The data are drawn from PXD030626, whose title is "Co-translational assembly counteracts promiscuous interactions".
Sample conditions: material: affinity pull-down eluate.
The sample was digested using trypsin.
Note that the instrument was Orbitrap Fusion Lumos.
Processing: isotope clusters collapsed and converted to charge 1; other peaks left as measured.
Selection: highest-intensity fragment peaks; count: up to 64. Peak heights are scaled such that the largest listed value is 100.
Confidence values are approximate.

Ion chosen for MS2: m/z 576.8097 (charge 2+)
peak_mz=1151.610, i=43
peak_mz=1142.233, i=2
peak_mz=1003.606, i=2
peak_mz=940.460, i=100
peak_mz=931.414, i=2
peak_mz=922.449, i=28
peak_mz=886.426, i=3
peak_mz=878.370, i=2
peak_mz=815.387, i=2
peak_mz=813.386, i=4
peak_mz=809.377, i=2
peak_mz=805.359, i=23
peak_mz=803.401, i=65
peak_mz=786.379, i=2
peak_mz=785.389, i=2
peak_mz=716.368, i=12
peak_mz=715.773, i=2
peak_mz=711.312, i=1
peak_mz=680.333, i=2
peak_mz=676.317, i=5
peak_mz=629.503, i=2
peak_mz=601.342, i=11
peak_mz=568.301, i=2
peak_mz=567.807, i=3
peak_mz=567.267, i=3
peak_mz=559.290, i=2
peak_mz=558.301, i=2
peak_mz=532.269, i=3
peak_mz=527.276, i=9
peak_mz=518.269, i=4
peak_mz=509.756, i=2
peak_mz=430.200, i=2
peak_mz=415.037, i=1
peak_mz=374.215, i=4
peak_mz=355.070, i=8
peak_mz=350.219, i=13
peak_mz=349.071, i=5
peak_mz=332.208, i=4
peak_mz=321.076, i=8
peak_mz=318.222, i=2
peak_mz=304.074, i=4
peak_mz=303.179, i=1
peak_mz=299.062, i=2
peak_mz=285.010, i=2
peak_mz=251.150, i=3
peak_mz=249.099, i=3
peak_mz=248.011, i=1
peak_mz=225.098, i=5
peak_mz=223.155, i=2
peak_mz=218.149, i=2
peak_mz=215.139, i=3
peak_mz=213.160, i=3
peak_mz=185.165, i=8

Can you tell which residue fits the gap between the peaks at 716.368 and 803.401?
Measured gap 87.033 versus residue mass 87.032: a match to serine (S).

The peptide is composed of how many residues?
10 residues long.

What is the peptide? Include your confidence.
VLHSDNIAQR
Conf.: near certain, 99%

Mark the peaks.
185.17: a2
213.16: b2
223.16: internal LH-CO
225.10: internal HS
251.15: internal LH
303.18: y2
332.21: b3-H2O
350.22: b3
374.22: y3
518.27: y9-H2O^2
527.28: y9^2
567.81: precursor-H2O^2
568.30: precursor-NH3^2
601.34: y5
716.37: y6
785.39: y7-H2O
786.38: y7-NH3
803.40: y7
922.45: y8-H2O
940.46: y8

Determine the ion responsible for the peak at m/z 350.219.
m/z 350.219 represents b3, namely the first 3 residues (VLH), charge 1+.

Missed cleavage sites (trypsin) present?
Missed sites: 0.

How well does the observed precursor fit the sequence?
With a calculated m/z of 576.8096, the error comes to +0.1 ppm.

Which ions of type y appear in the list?
y2, y3, y5, y6, y7, y8 and y9.